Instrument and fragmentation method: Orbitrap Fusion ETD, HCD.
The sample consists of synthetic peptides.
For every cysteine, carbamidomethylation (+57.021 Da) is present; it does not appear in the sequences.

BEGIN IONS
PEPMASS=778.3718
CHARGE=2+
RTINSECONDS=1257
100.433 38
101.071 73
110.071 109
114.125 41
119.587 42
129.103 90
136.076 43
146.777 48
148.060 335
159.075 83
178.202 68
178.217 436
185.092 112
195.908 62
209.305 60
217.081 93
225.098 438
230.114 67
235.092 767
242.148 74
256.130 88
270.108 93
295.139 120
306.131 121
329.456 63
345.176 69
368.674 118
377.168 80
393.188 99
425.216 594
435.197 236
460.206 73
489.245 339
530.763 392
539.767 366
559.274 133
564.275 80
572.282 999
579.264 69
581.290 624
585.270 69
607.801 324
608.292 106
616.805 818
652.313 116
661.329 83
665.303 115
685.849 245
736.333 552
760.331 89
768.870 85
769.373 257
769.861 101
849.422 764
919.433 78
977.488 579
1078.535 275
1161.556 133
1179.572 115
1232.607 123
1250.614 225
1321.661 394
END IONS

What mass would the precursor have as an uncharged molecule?
The m/z less the proton mass (1.00728), all multiplied by 2, is 1554.729 Da.

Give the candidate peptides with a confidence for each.
HSPAGSQALQTTAASE, 99%

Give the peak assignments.
101.071	imm Q
110.071	imm H
148.060	y1
159.075	int AS
185.092	int SP
217.081	y2-H2O
225.098	b2
230.114	int QT
235.092	y2
242.148	int LQ
256.130	int SPA
306.131	y3
345.176	int TTAA
368.674	b8²⁺
377.168	y4
393.188	b4
425.216	b9²⁺
460.206	y5-H2O
489.245	b10²⁺
530.763	b11-H2O²⁺
539.767	b11²⁺
579.264	y6
581.290	b12-H2O²⁺
616.805	b13-H2O²⁺
652.313	b14-H2O²⁺
661.329	b14²⁺
665.303	b7
736.333	b8
769.373	p-H2O²⁺
769.861	p-NH3²⁺
849.422	b9
977.488	b10
1078.535	b11
1161.556	b12-H2O
1179.572	b12
1232.607	b13-H2O
1250.614	b13
1321.661	b14

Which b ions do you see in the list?
b2, b4, b7, b8, b9, b10, b11, b12, b13 and b14.

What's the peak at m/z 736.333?
What appears at m/z 736.333 is b8, namely the first 8 residues (HSPAGSQA), charge 1+.